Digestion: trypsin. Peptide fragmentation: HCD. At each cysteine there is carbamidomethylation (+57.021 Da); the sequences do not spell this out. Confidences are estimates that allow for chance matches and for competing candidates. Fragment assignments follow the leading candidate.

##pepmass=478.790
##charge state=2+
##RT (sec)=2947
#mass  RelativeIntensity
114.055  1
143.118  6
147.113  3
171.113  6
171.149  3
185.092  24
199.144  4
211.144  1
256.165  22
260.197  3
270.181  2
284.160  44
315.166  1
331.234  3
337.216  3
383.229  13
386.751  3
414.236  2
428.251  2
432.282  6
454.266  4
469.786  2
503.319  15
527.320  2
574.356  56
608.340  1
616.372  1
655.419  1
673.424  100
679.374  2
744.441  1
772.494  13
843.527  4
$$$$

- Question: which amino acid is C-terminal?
  The residue is lysine (K).

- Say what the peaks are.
  b1 114.06, internal-AV-28 143.12, y1 147.11, internal-AV 171.11, internal-VV-28 171.15, b2 185.09, internal-VV 199.14, a3 256.17, y2 260.20, internal-AVV 270.18, b3 284.16, internal-AATA 315.17, y3 331.23, y7^2 337.22, b4 383.23, y8^2 386.75, y4 432.28, b5 454.27, precursor-18^2 469.79, y5 503.32, y6 574.36, b7-18 608.34, y7-18 655.42, y7 673.42, b8-18 679.37, y8 772.49, y9 843.53

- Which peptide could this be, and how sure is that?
  [Acetyl]-AAVVAATALK - very strong, 99%

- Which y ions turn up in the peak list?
  y1, y2, y3, y4, y5, y6, y7, y8 and y9.